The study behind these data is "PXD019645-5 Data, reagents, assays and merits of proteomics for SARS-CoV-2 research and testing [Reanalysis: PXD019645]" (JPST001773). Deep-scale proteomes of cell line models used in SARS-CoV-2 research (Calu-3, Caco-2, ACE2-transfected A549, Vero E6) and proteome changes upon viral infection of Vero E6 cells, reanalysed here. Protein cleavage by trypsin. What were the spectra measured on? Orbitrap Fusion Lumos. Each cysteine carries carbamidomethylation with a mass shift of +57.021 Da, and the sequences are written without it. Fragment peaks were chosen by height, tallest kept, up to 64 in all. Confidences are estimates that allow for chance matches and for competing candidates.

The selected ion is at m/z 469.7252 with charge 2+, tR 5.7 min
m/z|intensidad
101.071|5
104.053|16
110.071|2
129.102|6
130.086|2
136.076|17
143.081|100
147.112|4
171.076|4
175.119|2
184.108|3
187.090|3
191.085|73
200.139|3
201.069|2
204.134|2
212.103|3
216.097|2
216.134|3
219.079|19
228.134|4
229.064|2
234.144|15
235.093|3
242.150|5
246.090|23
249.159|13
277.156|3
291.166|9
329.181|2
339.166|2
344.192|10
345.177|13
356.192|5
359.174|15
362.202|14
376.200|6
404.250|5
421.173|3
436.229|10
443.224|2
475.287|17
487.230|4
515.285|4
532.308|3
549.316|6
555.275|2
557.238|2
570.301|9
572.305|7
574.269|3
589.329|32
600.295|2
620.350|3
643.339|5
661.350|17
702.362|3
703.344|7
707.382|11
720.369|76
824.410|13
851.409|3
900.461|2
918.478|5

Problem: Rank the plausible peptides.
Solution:
#1 SMMNLQSK - 99%

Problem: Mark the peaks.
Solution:
720.369	y6
191.085	a2
589.329	y5
246.090	internal MN
219.079	b2
475.287	y4
104.053	imm M
359.174	internal MNL
234.144	y2
362.202	y3
345.177	y3-NH3
344.192	y3-H2O
572.305	y5-NH3
703.344	y6-NH3
129.102	y1-H2O
356.192	internal NLQ
101.071	imm Q
242.150	internal LQ
147.112	y1
487.230	internal MNLQ
228.134	internal NL
702.362	y6-H2O
200.139	internal NL-CO
851.409	y7
216.134	y2-H2O
130.086	y1-NH3
443.224	internal NLQS
216.097	internal QS
329.181	internal LQS
201.069	b2-H2O

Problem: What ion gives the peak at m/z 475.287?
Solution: m/z 475.287 is assigned as y4, that is, the last 4 residues (LQSK), charge 1+.

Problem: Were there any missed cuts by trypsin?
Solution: No site was missed.

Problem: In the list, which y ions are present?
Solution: y1, y2, y3, y4, y5, y6 and y7.

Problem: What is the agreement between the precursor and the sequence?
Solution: From the calculated m/z, 469.7253, an error of -0.3 ppm follows.